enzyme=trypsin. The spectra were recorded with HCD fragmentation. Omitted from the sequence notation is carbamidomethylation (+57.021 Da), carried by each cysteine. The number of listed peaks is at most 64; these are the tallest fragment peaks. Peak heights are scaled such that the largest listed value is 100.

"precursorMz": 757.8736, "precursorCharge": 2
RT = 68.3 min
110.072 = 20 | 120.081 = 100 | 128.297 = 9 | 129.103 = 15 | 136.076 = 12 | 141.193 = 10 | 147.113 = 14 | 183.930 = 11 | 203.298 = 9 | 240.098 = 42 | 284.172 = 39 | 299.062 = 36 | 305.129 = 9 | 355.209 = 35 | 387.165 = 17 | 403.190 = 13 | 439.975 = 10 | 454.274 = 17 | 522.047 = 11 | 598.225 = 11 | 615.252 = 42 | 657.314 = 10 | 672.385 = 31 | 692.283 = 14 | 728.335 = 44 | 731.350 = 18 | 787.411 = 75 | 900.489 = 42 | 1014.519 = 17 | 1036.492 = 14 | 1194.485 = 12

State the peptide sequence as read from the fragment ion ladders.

The precursor's neutral mass is 1513.733 Da, given m/z 757.8736 and charge 2+.

With water plus a proton (19.018) as the starting point, the y ladder from the C-terminus reads:
y1 147.113: +128.095 = K
y2 284.172: +137.059 = H
y3 355.209: +71.037 = A
y4 454.274: +99.065 = V
y6 672.385: +218.111 = maybe A + F; order not shown
y7 787.411: +115.026 = D
y8 900.489: +113.078 = L/I
y9 1014.519: +114.030 = N
Last y -> MH+ (whole peptide): 500.22 = an unresolved gap

Reading the b ions from the N-terminus, with a proton (1.007) as the start:
b? 240.098: +239.091 = an unresolved gap
b? 387.165: +147.067 = F
b? 615.252: +228.087 = maybe M + P, or N + N; order not shown
b? 728.335: +113.083 = L/I

Joining the ladders at b 387.165 and y 1014.519: 114.06 = N

Reading, N- to C-terminus: [239.091 Da]FNNLD[218.111 Da]VAHK (unresolved stretches are given as masses). Mass does not tell L from I, so L stands for either.

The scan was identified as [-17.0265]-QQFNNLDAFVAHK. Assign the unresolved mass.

[-17.0265]-QQ weighs 239.091, for the gap of 239.091.
AF weighs 218.106, for the gap of 218.111.
The peptide's calculated mass is 1513.731 Da.

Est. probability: 0.99
Labelled peaks:
imm(H) 110.072
imm(F) 120.081
y1-H2O 129.103
y1 147.113
b2 240.098
y2 284.172
y3 355.209
b3 387.165
y4 454.274
b5-NH3 598.225
b5 615.252
y6 672.385
b6 728.335
y7 787.411
y8 900.489
y9 1014.519